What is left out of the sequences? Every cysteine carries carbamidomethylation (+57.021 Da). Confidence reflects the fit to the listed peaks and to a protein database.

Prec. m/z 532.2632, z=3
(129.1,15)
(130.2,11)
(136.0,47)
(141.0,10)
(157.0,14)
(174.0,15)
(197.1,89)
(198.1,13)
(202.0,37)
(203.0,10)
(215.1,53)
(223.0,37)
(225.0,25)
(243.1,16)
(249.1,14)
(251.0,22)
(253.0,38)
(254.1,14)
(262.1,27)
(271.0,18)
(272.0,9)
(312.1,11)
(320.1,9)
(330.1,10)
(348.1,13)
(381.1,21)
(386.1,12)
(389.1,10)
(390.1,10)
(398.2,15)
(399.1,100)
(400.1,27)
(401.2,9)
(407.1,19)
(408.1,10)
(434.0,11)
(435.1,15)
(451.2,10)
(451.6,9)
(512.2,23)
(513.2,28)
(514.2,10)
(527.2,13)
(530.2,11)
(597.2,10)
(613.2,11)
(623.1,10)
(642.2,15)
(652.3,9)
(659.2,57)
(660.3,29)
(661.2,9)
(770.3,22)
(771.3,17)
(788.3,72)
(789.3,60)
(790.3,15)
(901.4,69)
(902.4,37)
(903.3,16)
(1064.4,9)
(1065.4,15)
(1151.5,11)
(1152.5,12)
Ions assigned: 262.1 y2, 399.1 y3, 512.2 y4, 659.2 y5, 788.3 y6, 901.4 y7, 451.2 y7(2+), 1064.4 y8, 1151.5 y9, 243.1 b2, 330.1 b3, 348.1 b6(2+), 381.1 y3-18, 642.2 y5-17, 770.3 y6-18, 225.0 b2-18, 312.1 b3-18, 513.2 b5-18, 1065.4 b9-18, 215.1 a2, 136.0 imm Y, 400.1 y3 13C, 514.2 b5-18 13C, 660.3 y5 13C, 902.4 y7 13C
Candidate peptides:
1. ELSNSYLEFIHDK - 99%
Chemical formula: C72H107N17O24
Monoisotopic mass: 1593.7675 Da
Precursor error: +0.2 ppm
Cleavages seen: 10 of 12
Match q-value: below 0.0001
Taxon: Trichodesmium erythraeum

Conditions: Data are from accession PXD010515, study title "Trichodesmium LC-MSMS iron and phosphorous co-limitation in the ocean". organism=Trichodesmium erythraeum IMS101. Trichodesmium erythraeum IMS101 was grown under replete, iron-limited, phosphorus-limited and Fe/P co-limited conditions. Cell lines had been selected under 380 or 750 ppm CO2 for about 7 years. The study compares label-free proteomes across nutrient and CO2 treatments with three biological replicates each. Experimental condition: strain: IMS101. Proteins were cut into peptides with trypsin. Spectrometer: Orbitrap Fusion. Fragment tolerance: 0.5 m/z.